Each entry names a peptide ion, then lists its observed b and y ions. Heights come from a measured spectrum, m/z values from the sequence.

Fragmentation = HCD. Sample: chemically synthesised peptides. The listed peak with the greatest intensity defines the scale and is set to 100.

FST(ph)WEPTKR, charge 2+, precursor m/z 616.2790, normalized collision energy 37
175.119 19 (y1);
235.108 6 (b2);
251.161 4 (y4++);
303.214 2 (y2);
404.262 2 (y3);
408.722 4 (y6++);
416.122 5 (b3);
501.314 100 (y4);
630.357 44 (y5);
816.436 43 (y6)

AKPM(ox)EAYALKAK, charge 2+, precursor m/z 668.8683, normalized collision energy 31
147.113 4 (y1);
200.139 9 (b2);
218.150 9 (y2);
346.245 4 (y3);
459.329 2 (y4);
496.250 3 (b9++);
520.776 3 (y9++);
530.366 2 (y5);
560.297 6 (b10++);
569.302 100 (y10++);
595.816 2 (b11++);
633.350 4 (y11++);
693.429 4 (y6);
764.466 4 (y7);
807.371 1 (b7);
878.408 1 (b8);
893.509 8 (y8);
991.492 6 (b9);
1040.544 3 (y9);
1119.587 2 (b10);
1137.597 17 (y10)

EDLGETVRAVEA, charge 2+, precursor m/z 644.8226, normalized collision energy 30
219.098 14 (y2);
245.077 73 (b2);
318.166 2 (y3);
358.161 9 (b3);
415.182 5 (b4);
450.725 3 (b8++);
486.243 9 (b9++);
522.788 2 (y10++);
544.225 3 (b5);
545.304 25 (y5);
745.420 67 (y7);
874.463 28 (y8);
900.442 5 (b8);
931.484 100 (y9);
971.479 19 (b9);
1044.568 23 (y10);
1070.548 27 (b10);
1159.595 3 (y11)

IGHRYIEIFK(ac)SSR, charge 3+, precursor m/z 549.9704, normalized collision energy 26
260.148 5 (y4++);
333.682 28 (y5++);
349.183 36 (y3);
370.714 20 (b6++);
390.224 15 (y6++);
435.235 82 (b7++);
491.777 67 (b8++);
519.289 61 (y4);
565.311 22 (b9++);
650.364 22 (b10++);
666.357 94 (y5);
670.870 15 (y10++);
739.399 33 (y11++);
740.420 8 (b6);
767.910 100 (y12++);
779.441 41 (y6);
869.463 53 (b7);
908.484 26 (y7);
982.547 22 (b8);
1129.615 5 (b9)

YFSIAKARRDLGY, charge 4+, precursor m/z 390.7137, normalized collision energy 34
182.081 6 (y1);
239.103 3 (y2);
311.139 4 (b2);
388.228 2 (y10+++);
398.171 1 (b3);
417.239 2 (y11+++);
425.730 6 (y7++);
441.251 3 (b11+++);
466.261 2 (y12+++);
489.778 15 (y8++);
525.296 70 (y9++);
581.838 48 (y10++);
623.315 1 (y5);
625.354 100 (y11++)

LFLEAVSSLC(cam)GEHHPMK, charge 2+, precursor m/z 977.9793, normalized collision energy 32
147.113 16 (y1);
261.160 77 (b2);
278.153 6 (y2);
374.244 22 (b3);
375.206 37 (y3);
503.286 17 (b4);
512.265 16 (y4);
574.324 16 (b5);
641.787 9 (y11++);
649.324 17 (y5);
673.392 10 (b6);
691.321 6 (y12++);
726.840 9 (y13++);
791.361 9 (y14++);
835.388 19 (y7);
847.903 18 (y15++);
995.419 31 (y8);
1108.503 19 (y9);
1195.535 26 (y10);
1282.567 100 (y11);
1381.635 33 (y12);
1443.694 5 (b13);
1452.672 34 (y13);
1580.753 8 (b14);
1581.715 17 (y14);
1694.799 12 (y15)

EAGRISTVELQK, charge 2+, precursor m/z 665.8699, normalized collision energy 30
147.113 35 (y1);
201.087 1 (b2);
275.171 25 (y2);
388.255 25 (y3);
407.725 4 (b8++);
414.210 3 (b4);
472.246 16 (b9++);
517.298 10 (y4);
527.294 2 (b5);
528.788 6 (b10++);
565.830 3 (y10++);
592.817 3 (b11++);
601.349 25 (y11++);
614.326 6 (b6);
616.366 2 (y5);
715.373 7 (b7);
717.414 2 (y6);
804.446 5 (y7);
814.442 22 (b8);
917.530 5 (y8);
943.484 100 (b9);
1056.568 63 (b10);
1184.627 45 (b11)

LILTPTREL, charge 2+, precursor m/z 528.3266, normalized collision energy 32
132.102 4 (y1);
227.175 39 (b2);
308.177 14 (y5++);
340.259 5 (b3);
358.701 2 (y6++);
441.307 3 (b4);
462.779 3 (b8++);
518.293 3 (y4);
615.346 61 (y5);
716.394 43 (y6);
829.478 100 (y7);
942.562 4 (y8)

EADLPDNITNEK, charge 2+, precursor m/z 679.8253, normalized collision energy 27
147.113 2 (y1);
201.087 5 (b2);
276.155 2 (y2);
316.114 48 (b3);
390.198 5 (y3);
429.198 7 (b4);
465.730 41 (y8++);
491.246 11 (y4);
522.272 6 (y9++);
604.330 3 (y5);
718.373 5 (y6);
833.400 6 (y7);
930.453 100 (y8);
1043.537 5 (y9);
1158.564 7 (y10)

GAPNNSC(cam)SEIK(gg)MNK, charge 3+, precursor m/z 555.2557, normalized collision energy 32
129.066 31 (b2);
131.081 3 (y2++);
147.113 19 (y1);
226.119 10 (b3);
261.156 42 (y2);
317.671 8 (y4++);
374.213 13 (y5++);
392.196 56 (y3);
562.265 3 (y8++);
605.781 7 (y9++);
634.334 100 (y4);
662.803 8 (y10++);
719.824 7 (y11++);
747.418 62 (y5);
768.351 65 (y12++);
876.461 22 (y6);
963.493 25 (y7);
1123.523 12 (y8);
1210.555 16 (y9);
1324.598 7 (y10);
1438.641 3 (y11)